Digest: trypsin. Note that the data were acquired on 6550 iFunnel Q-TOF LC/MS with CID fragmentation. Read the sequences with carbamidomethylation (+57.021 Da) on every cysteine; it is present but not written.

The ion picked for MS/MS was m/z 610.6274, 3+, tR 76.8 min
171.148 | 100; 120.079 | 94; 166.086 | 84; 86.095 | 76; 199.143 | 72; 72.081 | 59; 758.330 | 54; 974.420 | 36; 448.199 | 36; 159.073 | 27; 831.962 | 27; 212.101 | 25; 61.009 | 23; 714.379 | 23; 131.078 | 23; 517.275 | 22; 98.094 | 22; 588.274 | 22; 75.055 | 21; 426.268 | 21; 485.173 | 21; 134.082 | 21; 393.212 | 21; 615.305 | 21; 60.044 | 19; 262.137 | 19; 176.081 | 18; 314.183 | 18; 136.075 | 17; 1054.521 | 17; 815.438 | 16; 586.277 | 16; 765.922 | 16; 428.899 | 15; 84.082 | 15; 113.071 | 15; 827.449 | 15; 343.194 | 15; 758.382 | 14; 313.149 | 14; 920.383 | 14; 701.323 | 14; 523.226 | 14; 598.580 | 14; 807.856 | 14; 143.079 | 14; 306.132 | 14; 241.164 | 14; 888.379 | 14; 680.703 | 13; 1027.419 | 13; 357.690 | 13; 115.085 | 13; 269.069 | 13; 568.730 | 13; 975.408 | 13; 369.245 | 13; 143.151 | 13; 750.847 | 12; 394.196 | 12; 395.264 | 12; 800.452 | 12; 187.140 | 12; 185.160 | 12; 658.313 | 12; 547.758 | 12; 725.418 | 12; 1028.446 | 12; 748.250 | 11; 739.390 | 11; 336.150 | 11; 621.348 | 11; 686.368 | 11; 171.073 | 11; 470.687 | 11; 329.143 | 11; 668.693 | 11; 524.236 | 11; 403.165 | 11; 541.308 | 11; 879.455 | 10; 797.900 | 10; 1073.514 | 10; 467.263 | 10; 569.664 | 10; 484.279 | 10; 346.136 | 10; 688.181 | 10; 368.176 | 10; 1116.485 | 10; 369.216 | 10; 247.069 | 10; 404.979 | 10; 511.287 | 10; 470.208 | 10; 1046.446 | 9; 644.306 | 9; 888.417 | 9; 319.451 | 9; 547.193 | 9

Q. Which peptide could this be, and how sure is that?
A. VVIGMDVAASEFYGEDK
Confidence: 99%

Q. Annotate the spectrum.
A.
60.044	immonium S
72.081	immonium V
86.095	immonium L/I
120.079	immonium F
136.075	immonium Y
171.148	a2
199.143	b2
262.137	y2
306.132	y5^2+
369.245	b4
448.199	y4
523.226	y9^2+
615.305	b6
714.379	b7
758.330	y6
807.856	y15-17^2+
974.420	y8
1027.419	y9-18
1054.521	b11-18
1116.485	y10

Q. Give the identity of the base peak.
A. m/z 171.148 is due to a2, that is, the first 2 residues (VV), charge 1+, minus CO.

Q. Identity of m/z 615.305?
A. At m/z 615.305 the ion is b6, which denotes the first 6 residues (VVIGMD), charge 1+.